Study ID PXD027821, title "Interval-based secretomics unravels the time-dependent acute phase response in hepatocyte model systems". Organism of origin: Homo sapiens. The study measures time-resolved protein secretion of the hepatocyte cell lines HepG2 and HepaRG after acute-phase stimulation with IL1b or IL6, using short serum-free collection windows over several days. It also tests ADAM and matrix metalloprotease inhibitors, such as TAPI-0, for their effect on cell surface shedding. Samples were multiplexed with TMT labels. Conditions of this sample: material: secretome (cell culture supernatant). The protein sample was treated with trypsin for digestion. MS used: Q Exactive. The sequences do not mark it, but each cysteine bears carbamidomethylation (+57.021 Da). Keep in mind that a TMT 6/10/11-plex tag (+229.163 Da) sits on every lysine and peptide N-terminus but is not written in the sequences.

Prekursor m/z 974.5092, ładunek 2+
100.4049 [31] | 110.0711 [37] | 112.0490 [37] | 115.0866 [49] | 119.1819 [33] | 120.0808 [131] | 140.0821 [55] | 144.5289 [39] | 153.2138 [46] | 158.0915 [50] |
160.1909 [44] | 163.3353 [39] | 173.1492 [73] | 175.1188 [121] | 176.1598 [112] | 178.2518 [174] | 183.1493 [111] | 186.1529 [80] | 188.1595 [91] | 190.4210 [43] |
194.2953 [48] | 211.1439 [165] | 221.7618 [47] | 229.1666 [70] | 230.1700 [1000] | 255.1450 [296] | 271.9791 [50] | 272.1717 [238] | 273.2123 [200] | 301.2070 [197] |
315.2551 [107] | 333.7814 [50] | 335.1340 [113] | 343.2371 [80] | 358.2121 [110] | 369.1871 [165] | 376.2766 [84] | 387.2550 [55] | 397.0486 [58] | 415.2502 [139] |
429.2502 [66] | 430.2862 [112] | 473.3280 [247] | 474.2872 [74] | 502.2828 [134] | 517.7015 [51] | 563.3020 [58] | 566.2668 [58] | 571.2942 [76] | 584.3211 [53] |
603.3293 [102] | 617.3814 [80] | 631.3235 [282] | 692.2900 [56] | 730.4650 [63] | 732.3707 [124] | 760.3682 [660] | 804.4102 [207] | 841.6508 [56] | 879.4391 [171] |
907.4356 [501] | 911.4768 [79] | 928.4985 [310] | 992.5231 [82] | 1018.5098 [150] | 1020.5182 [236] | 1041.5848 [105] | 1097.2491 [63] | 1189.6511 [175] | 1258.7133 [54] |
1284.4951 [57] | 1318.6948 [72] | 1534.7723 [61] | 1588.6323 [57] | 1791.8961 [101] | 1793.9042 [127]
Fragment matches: y1 +R 175.1188, y2 +P 272.1717, y5 +ANN 571.2942, y8 +PIF 928.4985, y9 +I 1041.5848, b1 +A 301.2070, b2 +N 415.2502, b3 +S 502.2828, b4 +E 631.3235, b5 +E 760.3682, b6 +F 907.4356, b7 +I 1020.5182, y1-NH3 158.0915, y2-NH3 255.1450, y3-NH3 369.1871, y8-NH3 911.4768, a1 273.2123, a2 387.2550, a3 474.2872, a4 603.3293, a5 732.3707, a6 879.4391, a7 992.5231, int. IP-CO 183.1493, int. IP 211.1439, int. FIP 358.2121, int. PIFA 429.2502, immonium F 120.0808, tag ion 230.1700
Proposed sequence: ANSEEFIPIFANNPR
Conf.: 0.99
Monoisotopic mass: 1947.0053 Da; Share of listed intensity explained: 62%; Protein match: Vacuolar protein sorting-associated protein 11 homolog (VPS11, Q9H270); Neutral mass: 1947.004 Da; Order taken from the database: P8-F10, A11-N13